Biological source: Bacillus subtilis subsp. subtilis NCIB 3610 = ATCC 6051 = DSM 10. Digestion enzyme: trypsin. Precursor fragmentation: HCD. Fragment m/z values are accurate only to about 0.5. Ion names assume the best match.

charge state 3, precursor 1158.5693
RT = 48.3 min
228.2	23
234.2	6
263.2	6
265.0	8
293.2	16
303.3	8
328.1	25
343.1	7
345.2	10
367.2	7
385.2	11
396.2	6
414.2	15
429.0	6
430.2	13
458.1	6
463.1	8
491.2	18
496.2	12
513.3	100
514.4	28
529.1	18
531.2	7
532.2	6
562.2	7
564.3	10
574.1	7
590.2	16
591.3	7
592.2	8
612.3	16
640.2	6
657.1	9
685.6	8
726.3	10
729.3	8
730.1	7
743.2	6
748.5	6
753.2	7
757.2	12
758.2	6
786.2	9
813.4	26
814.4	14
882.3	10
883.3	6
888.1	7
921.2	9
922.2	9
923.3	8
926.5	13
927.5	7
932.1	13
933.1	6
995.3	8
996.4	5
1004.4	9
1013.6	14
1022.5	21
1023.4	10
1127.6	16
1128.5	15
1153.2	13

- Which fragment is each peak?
  303.3: y_2 +RK
513.3: y_4 +PL
612.3: y_5 +V
726.3: y_6 +N
813.4: y_7 +S
926.5: y_8 +L
1013.6: y_9 +S
1127.6: y_10 +N
564.3: y_10^2
729.3: y_13^2 +SQD
786.2: y_14^2 +I
932.1: y_16^2 +YE
228.2: b_2 +VK
414.2: b_3 +W
529.1: b_4 +D
657.1: b_5 +Q
921.2: b_7 +TY
1022.5: b_8 +T
757.2: b_12^2
888.1: b_14^2 +VY
496.2: y_4-17
396.2: b_3-18
640.2: b_5-17
1004.4: b_8-18
514.4: y_4+i
814.4: y_7+i
927.5: y_8+i
1023.4: b_8+i

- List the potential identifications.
  1. VKWDQTYTPDDYVYEISQDNSLSNVPLRK - 0.99